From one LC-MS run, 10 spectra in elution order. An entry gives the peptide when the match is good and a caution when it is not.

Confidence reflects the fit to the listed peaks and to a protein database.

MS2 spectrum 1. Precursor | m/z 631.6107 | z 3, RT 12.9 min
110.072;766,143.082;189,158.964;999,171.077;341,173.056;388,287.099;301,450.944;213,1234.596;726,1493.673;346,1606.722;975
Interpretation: DGNP(ox)GSDGPP(ox)GRDGQP(ox)GHK
Assignment confidence: 35%
Could also be: other (prob. 65%)
Peak labels:
110.072;766 <imm H>,143.082;189 <internal P(ox)G-CO>,158.964;999 <?>,171.077;341 <internal P(ox)G>,173.056;388 <b2>,287.099;301 <b3>,450.944;213 <?>,1234.596;726 <y12>,1493.673;346 <y15>,1606.722;975 <y16>

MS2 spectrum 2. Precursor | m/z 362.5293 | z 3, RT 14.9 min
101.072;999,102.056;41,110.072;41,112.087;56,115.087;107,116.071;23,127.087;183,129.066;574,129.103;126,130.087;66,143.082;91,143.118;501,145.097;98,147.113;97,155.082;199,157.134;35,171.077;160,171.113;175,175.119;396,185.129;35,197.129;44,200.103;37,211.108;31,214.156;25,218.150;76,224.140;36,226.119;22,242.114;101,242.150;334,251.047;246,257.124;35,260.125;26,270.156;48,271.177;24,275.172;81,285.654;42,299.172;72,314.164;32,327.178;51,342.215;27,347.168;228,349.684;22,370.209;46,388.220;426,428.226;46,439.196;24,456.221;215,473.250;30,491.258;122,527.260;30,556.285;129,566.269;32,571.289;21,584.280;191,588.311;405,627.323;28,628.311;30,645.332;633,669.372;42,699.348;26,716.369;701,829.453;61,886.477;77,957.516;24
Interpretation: none found

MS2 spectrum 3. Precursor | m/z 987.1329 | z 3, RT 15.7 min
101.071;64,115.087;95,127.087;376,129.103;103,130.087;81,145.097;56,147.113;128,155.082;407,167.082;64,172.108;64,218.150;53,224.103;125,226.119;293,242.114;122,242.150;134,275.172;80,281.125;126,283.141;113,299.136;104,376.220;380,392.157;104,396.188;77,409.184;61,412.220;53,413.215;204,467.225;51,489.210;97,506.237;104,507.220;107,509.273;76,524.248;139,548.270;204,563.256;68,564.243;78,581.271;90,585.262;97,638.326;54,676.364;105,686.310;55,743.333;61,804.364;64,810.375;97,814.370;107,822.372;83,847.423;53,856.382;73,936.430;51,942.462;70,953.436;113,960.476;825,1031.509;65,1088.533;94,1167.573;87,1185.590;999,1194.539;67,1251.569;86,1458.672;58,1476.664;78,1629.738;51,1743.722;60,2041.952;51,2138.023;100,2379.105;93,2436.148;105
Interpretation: GPSGPQGPSGP(ox)P(ox)GPKGNSGEPGAP(ox)GNKGDTGAK
Assignment confidence: 35%
Could also be: GPSGPQGPSGPP(ox)GP(ox)KGNSGEPGAP(ox)GNKGDTGAK (prob. 35%); other (prob. 30%)
Peak labels (first sequence):
101.071;64 <imm Q>,115.087;95 <?>,127.087;376 <a2>,129.103;103 <y1-H2O>,130.087;81 <y1-NH3>,145.097;56 <?>,147.113;128 <y1>,155.082;407 <b2>,167.082;64 <?>,172.108;64 <?>,218.150;53 <y2>,224.103;125 <b3-H2O>,226.119;293 <internal PQ>,242.114;122 <b3>,242.150;134 <?>,275.172;80 <y3>,281.125;126 <b4-H2O>,283.141;113 <internal GPQ>,299.136;104 <b4>,376.220;380 <y4>,392.157;104 <?>,396.188;77 <b5>,409.184;61 <?>,412.220;53 <?>,413.215;204 <internal P(ox)GNK>,467.225;51 <internal PSGPQ>,489.210;97 <?>,506.237;104 <b6-H2O>,507.220;107 <b6-NH3>,509.273;76 <internal P(ox)P(ox)GPK>,524.248;139 <b6>,548.270;204 <y6>,563.256;68 <b7-H2O>,564.243;78 <b7-NH3>,581.271;90 <b7>,585.262;97 <internal P(ox)GNKGD>,638.326;54 <?>,676.364;105 <y7>,686.310;55 <?>,743.333;61 <?>,804.364;64 <b10-H2O>,810.375;97 <?>,814.370;107 <b19-H2O 2+>,822.372;83 <b10>,847.423;53 <y9>,856.382;73 <?>,936.430;51 <b21 2+>,942.462;70 <y10-H2O>,953.436;113 <?>,960.476;825 <y10>,1031.509;65 <y11>,1088.533;94 <y12>,1167.573;87 <y13-H2O>,1185.590;999 <y13>,1194.539;67 <?>,1251.569;86 <?>,1458.672;58 <y16>,1476.664;78 <?>,1629.738;51 <y18>,1743.722;60 <?>,2041.952;51 <?>,2138.023;100 <y23>,2379.105;93 <y26>,2436.148;105 <y27>

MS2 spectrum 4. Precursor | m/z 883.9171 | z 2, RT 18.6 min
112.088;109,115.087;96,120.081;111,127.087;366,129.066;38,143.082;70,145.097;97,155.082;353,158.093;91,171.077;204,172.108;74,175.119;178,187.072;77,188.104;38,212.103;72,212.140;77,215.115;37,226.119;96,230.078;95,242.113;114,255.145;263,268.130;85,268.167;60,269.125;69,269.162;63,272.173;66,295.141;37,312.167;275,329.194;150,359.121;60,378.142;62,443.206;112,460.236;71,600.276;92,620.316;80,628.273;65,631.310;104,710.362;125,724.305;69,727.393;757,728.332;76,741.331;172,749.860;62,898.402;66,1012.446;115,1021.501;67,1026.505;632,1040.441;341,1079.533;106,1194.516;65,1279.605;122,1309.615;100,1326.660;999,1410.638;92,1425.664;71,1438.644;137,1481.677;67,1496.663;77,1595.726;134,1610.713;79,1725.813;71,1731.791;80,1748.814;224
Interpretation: GPNGDSGRP(ox)GEPGLMGPR
Assignment confidence: 70%
Could also be: other (prob. 30%)
Peak labels:
112.088;109 <imm R-NH3>,115.087;96 <?>,120.081;111 <?>,127.087;366 <a2>,129.066;38 <?>,143.082;70 <internal P(ox)G-CO>,145.097;97 <?>,155.082;353 <b2>,158.093;91 <y1-NH3>,171.077;204 <internal P(ox)G>,172.108;74 <?>,175.119;178 <y1>,187.072;77 <internal GE>,188.104;38 <?>,212.103;72 <internal PN>,212.140;77 <?>,215.115;37 <?>,226.119;96 <?>,230.078;95 <?>,242.113;114 <?>,255.145;263 <y2-NH3>,268.130;85 <?>,268.167;60 <internal PGL>,269.125;69 <b3>,269.162;63 <?>,272.173;66 <y2>,295.141;37 <?>,312.167;275 <y3-NH3>,329.194;150 <y3>,359.121;60 <?>,378.142;62 <?>,443.206;112 <y4-NH3>,460.236;71 <y4>,600.276;92 <?>,620.316;80 <y12 2+>,628.273;65 <?>,631.310;104 <?>,710.362;125 <y7-NH3>,724.305;69 <b8-NH3>,727.393;757 <y7>,728.332;76 <?>,741.331;172 <b8>,749.860;62 <y15 2+>,898.402;66 <?>,1012.446;115 <a11>,1021.501;67 <?>,1026.505;632 <y10>,1040.441;341 <b11>,1079.533;106 <?>,1194.516;65 <b13>,1279.605;122 <?>,1309.615;100 <?>,1326.660;999 <y13>,1410.638;92 <a15>,1425.664;71 <?>,1438.644;137 <b15>,1481.677;67 <y15-NH3>,1496.663;77 <?>,1595.726;134 <y16-NH3>,1610.713;79 <?>,1725.813;71 <?>,1731.791;80 <?>,1748.814;224 <?>

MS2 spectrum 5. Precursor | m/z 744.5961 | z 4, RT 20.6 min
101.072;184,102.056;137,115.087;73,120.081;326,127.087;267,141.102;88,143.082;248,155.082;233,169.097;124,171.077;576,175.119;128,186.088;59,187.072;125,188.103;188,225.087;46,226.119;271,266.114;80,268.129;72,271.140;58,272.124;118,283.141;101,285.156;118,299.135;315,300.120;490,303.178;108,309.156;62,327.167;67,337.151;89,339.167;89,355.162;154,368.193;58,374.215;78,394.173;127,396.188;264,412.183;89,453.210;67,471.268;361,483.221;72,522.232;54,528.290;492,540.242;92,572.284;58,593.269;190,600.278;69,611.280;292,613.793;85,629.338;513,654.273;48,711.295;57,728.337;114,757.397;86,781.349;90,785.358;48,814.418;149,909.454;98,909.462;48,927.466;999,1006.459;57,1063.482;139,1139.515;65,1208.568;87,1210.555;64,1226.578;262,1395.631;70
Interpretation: GPP(ox)GASGAP(ox)GPQGFQGPAGEP(ox)GEP(ox)GQTGPAGAR
Assignment confidence: 70%
Could also be: other (prob. 30%)
Peak labels:
101.072;184 <imm Q>,102.056;137 <imm E>,115.087;73 <?>,120.081;326 <imm F>,127.087;267 <a2>,141.102;88 <internal PA-CO>,143.082;248 <internal P(ox)G-CO>,155.082;233 <b2>,169.097;124 <internal PA>,171.077;576 <internal P(ox)G>,175.119;128 <y1>,186.088;59 <internal QG>,187.072;125 <internal GE>,188.103;188 <?>,225.087;46 <?>,226.119;271 <internal PQ>,266.114;80 <?>,268.129;72 <b3>,271.140;58 <?>,272.124;118 <?>,283.141;101 <internal GPQ>,285.156;118 <?>,299.135;315 <internal P(ox)GQ>,300.120;490 <internal GEP(ox)>,303.178;108 <y3>,309.156;62 <?>,327.167;67 <internal TGPA>,337.151;89 <?>,339.167;89 <internal PP(ox)GA>,355.162;154 <internal PAGE>,368.193;58 <a5>,374.215;78 <y4>,394.173;127 <?>,396.188;264 <b5>,412.183;89 <?>,453.210;67 <internal P(ox)GPQG>,471.268;361 <y5>,483.221;72 <b6>,522.232;54 <b7-H2O>,528.290;492 <y6>,540.242;92 <b7>,572.284;58 <?>,593.269;190 <b8-H2O>,600.278;69 <internal P(ox)GPQGF>,611.280;292 <b8>,613.793;85 <y13 2+>,629.338;513 <y7>,654.273;48 <?>,711.295;57 <?>,728.337;114 <?>,757.397;86 <y8>,781.349;90 <b10>,785.358;48 <?>,814.418;149 <y9>,909.454;98 <y10-H2O>,909.462;48 <?>,927.466;999 <y10>,1006.459;57 <b12>,1063.482;139 <b13>,1139.515;65 <?>,1208.568;87 <y13-H2O>,1210.555;64 <b14>,1226.578;262 <y13>,1395.631;70 <b16>

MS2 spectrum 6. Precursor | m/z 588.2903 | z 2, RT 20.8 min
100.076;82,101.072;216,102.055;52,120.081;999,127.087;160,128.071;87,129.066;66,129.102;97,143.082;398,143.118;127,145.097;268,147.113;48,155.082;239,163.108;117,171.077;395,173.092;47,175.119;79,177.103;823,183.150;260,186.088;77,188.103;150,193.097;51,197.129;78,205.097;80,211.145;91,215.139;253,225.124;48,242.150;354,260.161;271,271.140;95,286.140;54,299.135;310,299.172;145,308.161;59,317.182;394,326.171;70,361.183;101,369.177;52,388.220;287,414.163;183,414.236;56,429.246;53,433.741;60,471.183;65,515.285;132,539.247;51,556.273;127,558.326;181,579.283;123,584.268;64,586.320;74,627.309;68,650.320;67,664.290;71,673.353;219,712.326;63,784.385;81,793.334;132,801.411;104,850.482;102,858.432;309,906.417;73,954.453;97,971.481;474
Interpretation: GFP(ox)GQDGLAGP(ox)K
Assignment confidence: 75%
Could also be: other (prob. 25%)
Peak labels:
100.076;82 <?>,101.072;216 <imm Q>,102.055;52 <?>,120.081;999 <imm F>,127.087;160 <?>,128.071;87 <?>,129.066;66 <internal AG>,129.102;97 <y1-H2O>,143.082;398 <internal P(ox)G-CO>,143.118;127 <?>,145.097;268 <?>,147.113;48 <y1>,155.082;239 <?>,163.108;117 <?>,171.077;395 <internal P(ox)G>,173.092;47 <?>,175.119;79 <?>,177.103;823 <a2>,183.150;260 <?>,186.088;77 <internal GQ>,188.103;150 <?>,193.097;51 <?>,197.129;78 <?>,205.097;80 <b2>,211.145;91 <?>,215.139;253 <?>,225.124;48 <?>,242.150;354 <y2-H2O>,260.161;271 <y2>,271.140;95 <?>,286.140;54 <internal DGL>,299.135;310 <internal P(ox)GQ>,299.172;145 <y3-H2O>,308.161;59 <?>,317.182;394 <y3>,326.171;70 <?>,361.183;101 <?>,369.177;52 <?>,388.220;287 <y4>,414.163;183 <internal P(ox)GQD>,414.236;56 <?>,429.246;53 <?>,433.741;60 <?>,471.183;65 <internal P(ox)GQDG>,515.285;132 <?>,539.247;51 <?>,556.273;127 <?>,558.326;181 <y6>,579.283;123 <precursor-H2O 2+>,584.268;64 <internal P(ox)GQDGL>,586.320;74 <?>,627.309;68 <?>,650.320;67 <?>,664.290;71 <?>,673.353;219 <y7>,712.326;63 <?>,784.385;81 <y8-NH3>,793.334;132 <?>,801.411;104 <y8>,850.482;102 <?>,858.432;309 <y9>,906.417;73 <?>,954.453;97 <y10-NH3>,971.481;474 <y10>

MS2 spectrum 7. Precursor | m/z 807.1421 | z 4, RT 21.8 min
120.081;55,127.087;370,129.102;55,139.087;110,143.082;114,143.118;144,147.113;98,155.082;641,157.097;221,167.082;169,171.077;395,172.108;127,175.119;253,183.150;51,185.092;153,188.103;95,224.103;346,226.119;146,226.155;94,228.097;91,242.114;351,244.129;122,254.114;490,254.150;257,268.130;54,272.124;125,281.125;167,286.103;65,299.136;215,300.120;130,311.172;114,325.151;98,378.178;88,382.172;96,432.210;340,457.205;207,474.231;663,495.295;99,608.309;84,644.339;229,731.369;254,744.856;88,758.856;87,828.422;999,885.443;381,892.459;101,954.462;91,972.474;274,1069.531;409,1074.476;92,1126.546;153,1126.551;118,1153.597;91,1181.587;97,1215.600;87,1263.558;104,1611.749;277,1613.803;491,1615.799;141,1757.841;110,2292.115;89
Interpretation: GPSGPP(ox)GPDGNKGEPGVLGAP(ox)GTAGPSGPSGLP(ox)GER
Assignment confidence: 30%
Could also be: other (prob. 70%)
Peak labels:
120.081;55 <?>,127.087;370 <a2>,129.102;55 <internal GV-CO>,139.087;110 <?>,143.082;114 <internal P(ox)G-CO>,143.118;144 <?>,147.113;98 <?>,155.082;641 <b2>,157.097;221 <internal GV>,167.082;169 <internal PS-H2O>,171.077;395 <internal P(ox)G>,172.108;127 <?>,175.119;253 <y1>,183.150;51 <?>,185.092;153 <internal PS>,188.103;95 <?>,224.103;346 <b3-H2O>,226.119;146 <internal AGP>,226.155;94 <?>,228.097;91 <?>,242.114;351 <b3>,244.129;122 <?>,254.114;490 <internal P(ox)GT-H2O>,254.150;257 <internal PGV>,268.130;54 <internal GPP(ox)>,272.124;125 <internal P(ox)GT>,281.125;167 <b4-H2O>,286.103;65 <?>,299.136;215 <b4>,300.120;130 <internal P(ox)GE>,311.172;114 <?>,325.151;98 <internal GPP(ox)G>,378.178;88 <b5-H2O>,382.172;96 <?>,432.210;340 <?>,457.205;207 <y4-NH3>,474.231;663 <y4>,495.295;99 <internal PGVLGA>,608.309;84 <?>,644.339;229 <y6>,731.369;254 <y7>,744.856;88 <?>,758.856;87 <b17 2+>,828.422;999 <y8>,885.443;381 <y9>,892.459;101 <?>,954.462;91 <y10-H2O>,972.474;274 <y10>,1069.531;409 <y11>,1074.476;92 <?>,1126.546;153 <?>,1126.551;118 <y12>,1153.597;91 <?>,1181.587;97 <?>,1215.600;87 <y27-H2O 2+>,1263.558;104 <b14>,1611.749;277 <?>,1613.803;491 <?>,1615.799;141 <?>,1757.841;110 <b20>,2292.115;89 <?>

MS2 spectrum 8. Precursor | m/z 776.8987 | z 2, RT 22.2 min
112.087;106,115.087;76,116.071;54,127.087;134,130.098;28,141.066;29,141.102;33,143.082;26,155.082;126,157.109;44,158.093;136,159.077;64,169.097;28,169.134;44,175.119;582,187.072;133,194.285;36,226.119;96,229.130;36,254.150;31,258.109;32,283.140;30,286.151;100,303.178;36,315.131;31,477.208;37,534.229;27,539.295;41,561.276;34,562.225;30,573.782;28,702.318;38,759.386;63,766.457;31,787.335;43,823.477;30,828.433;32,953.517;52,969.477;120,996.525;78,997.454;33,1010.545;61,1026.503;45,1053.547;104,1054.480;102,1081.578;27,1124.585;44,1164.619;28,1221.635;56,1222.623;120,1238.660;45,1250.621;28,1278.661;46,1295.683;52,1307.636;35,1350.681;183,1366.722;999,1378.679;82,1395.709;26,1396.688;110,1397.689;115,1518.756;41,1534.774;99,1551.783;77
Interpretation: no confident match

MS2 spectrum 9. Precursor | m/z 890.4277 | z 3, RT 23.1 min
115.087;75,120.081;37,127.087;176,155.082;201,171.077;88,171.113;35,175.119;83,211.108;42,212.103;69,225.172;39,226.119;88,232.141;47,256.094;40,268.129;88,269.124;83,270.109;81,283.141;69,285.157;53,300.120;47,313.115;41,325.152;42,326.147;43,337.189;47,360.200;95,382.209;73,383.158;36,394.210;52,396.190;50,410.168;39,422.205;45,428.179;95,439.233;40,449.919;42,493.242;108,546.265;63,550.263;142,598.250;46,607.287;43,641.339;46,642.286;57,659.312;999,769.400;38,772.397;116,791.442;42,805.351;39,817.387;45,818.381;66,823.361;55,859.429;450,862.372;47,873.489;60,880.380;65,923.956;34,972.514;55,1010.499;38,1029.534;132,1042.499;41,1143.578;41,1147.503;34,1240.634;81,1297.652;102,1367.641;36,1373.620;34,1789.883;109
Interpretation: GDTGPP(ox)GPQGPP(ox)GPQGPNGLSIP(ox)GEQGR
Assignment confidence: 70%
Could also be: other (prob. 30%)
Peak labels:
115.087;75 <?>,120.081;37 <?>,127.087;176 <internal GP-CO>,155.082;201 <internal GP>,171.077;88 <internal P(ox)G>,171.113;35 <internal GL>,175.119;83 <y1>,211.108;42 <internal PP(ox)>,212.103;69 <internal PN>,225.172;39 <?>,226.119;88 <internal PQ>,232.141;47 <y2>,256.094;40 <b3-H2O>,268.129;88 <internal GPP(ox)>,269.124;83 <internal GPN>,270.109;81 <?>,283.141;69 <internal GPQ>,285.157;53 <internal NGL>,300.120;47 <internal P(ox)GE>,313.115;41 <b4-H2O>,325.152;42 <internal GPP(ox)G>,326.147;43 <internal GPNG>,337.189;47 <?>,360.200;95 <y3>,382.209;73 <internal PNGL>,383.158;36 <?>,394.210;52 <?>,396.190;50 <internal P(ox)GPQ>,410.168;39 <b5-H2O>,422.205;45 <?>,428.179;95 <b5>,439.233;40 <?>,449.919;42 <?>,493.242;108 <internal PP(ox)GPQ>,546.265;63 <y5>,550.263;142 <internal PP(ox)GPQG>,598.250;46 <b7>,607.287;43 <?>,641.339;46 <?>,642.286;57 <y6-NH3>,659.312;999 <y6>,769.400;38 <?>,772.397;116 <y7>,791.442;42 <?>,805.351;39 <b9-H2O>,817.387;45 <?>,818.381;66 <?>,823.361;55 <b9>,859.429;450 <y8>,862.372;47 <b10-H2O>,873.489;60 <?>,880.380;65 <b10>,923.956;34 <y19 2+>,972.514;55 <y9>,1010.499;38 <?>,1029.534;132 <y10>,1042.499;41 <?>,1143.578;41 <y11>,1147.503;34 <b13>,1240.634;81 <y12>,1297.652;102 <y13>,1367.641;36 <?>,1373.620;34 <?>,1789.883;109 <y18>

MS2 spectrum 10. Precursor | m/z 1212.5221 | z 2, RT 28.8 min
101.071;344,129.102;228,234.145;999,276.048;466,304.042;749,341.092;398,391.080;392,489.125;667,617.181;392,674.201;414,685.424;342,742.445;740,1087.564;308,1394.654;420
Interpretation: C(pyrocam)C(cam)QGQGQEVC(cam)FSEEGPQLISK
Assignment confidence: 40%
Could also be: other (prob. 60%)
Peak labels:
101.071;344 <imm Q>,129.102;228 <y1-H2O>,234.145;999 <y2>,276.048;466 <a2>,304.042;749 <b2>,341.092;398 <?>,391.080;392 <?>,489.125;667 <b4>,617.181;392 <b5>,674.201;414 <b6>,685.424;342 <y6>,742.445;740 <y7>,1087.564;308 <y10>,1394.654;420 <y12>

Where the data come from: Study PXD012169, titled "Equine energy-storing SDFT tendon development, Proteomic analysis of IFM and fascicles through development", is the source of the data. organism=Equus caballus. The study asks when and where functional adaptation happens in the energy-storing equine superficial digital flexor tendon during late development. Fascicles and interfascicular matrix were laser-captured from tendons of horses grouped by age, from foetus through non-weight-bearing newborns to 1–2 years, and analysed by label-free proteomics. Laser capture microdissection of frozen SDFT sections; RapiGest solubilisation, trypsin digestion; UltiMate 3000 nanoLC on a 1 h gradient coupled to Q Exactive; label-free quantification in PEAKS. The proteins were cleaved with trypsin. Note that the instrument was Q Exactive.